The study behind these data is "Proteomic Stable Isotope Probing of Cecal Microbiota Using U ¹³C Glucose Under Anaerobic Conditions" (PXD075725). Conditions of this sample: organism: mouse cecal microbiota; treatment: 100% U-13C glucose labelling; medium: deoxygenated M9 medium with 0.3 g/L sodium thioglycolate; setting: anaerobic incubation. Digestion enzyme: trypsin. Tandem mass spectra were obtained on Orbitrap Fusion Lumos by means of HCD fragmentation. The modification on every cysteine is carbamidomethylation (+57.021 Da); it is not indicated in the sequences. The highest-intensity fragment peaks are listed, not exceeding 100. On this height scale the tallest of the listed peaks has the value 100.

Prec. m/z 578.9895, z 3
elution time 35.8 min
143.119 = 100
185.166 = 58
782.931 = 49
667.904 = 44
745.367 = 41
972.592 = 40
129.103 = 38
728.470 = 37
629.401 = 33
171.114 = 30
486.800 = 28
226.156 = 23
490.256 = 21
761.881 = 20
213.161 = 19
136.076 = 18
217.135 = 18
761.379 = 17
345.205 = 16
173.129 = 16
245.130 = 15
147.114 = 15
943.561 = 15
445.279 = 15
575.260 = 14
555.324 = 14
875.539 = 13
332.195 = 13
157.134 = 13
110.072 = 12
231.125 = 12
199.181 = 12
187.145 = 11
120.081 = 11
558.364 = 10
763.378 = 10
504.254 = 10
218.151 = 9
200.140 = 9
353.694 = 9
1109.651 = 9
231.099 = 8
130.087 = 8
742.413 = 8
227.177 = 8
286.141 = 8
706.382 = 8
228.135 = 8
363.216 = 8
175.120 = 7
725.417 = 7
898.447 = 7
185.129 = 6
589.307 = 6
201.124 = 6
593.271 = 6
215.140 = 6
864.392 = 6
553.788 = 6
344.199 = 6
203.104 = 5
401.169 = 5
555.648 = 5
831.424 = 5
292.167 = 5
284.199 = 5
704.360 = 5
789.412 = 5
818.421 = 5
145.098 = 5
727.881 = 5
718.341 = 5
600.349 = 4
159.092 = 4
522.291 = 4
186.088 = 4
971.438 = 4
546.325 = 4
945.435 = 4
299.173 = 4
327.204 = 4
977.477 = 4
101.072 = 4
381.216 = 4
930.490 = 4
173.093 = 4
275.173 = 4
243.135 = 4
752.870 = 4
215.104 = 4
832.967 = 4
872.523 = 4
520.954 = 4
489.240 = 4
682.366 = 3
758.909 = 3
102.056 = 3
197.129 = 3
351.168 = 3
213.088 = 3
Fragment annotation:
y1 +K	147.114
y2 +A	218.151
y3 +G	275.173
y4 +G	332.195
y5 +I	445.279
y6 +I	558.364
y7 +A	629.401
y8 +V	728.470
y9 +F	875.539
y10 +P	972.592
y10^2	486.800
y11 +H	1109.651
y13^2 +PK	667.904
y14^2 +D	725.417
y15^2 +D	782.931
y15^3	522.291
b2 +AV	171.114
b3 +D	286.141
b4 +D	401.169
b7 +PKH	763.378
b9^2 +PF	504.254
b10^2 +V	553.788
b11^2 +A	589.307
y1-H2O	129.103
y1-NH3	130.087
y2-H2O	200.140
y2-NH3	201.124
b7-H2O	745.367
a2	143.119
AI-CO internal	157.134
AI internal	185.129
GGA internal	186.088
II-CO internal	199.181
DP internal	213.088
VD internal	215.104
PF-CO internal	217.135
PK internal	226.156
II internal	227.177
IGG internal	228.135
PF internal	245.130
VAI internal	284.199
IGGA internal	299.173
PFV internal	344.199
PKH internal	363.216
imm. H	110.072
imm. F	120.081
ID: AVDDPKHPFVAIIGGAK
Est. probability: 99%
Mods: none | Calculated mass: 1733.9465 Da | Mass error: +0.1 ppm | Share of listed intensity explained: 63% | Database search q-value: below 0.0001 | Precursor neutral mass: 1733.947 Da | Order not shown by the fragments: A1-V2, P5-K6